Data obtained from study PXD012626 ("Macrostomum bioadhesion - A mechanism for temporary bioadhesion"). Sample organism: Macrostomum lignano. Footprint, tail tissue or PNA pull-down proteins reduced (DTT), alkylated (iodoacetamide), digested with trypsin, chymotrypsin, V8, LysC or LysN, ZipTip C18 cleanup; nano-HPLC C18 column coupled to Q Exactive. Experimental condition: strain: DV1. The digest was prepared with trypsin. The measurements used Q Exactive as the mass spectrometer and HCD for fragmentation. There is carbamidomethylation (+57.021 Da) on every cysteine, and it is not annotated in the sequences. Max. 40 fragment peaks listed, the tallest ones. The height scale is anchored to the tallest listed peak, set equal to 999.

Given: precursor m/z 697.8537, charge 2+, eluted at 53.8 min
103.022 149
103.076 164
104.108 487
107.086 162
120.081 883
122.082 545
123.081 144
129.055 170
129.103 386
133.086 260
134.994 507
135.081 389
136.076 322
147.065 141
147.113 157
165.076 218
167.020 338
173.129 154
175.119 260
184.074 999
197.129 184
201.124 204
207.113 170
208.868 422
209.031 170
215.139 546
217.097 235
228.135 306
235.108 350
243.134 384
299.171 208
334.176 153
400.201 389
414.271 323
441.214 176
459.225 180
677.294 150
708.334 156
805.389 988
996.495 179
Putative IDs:
#1 ELFSIPPDYWK [0.90]
Modified residues: none | Formula: C69H95N13O18 | Calculated monoisotopic mass: 1393.6918 Da | Precursor mass error: +0.7 ppm | Intensity explained: 32% | Backbone bonds with an ion: 4 of 10 | Neutral mass: 1393.693 Da
Fragment ions: y6+ at 805.39 | imm F at 120.08 | a2+ at 215.14 | y1-H2O+ at 129.10 | b2+ at 243.13 | imm Y at 136.08 | b4-H2O+ at 459.23 | y1+ at 147.11 | y5+ at 708.33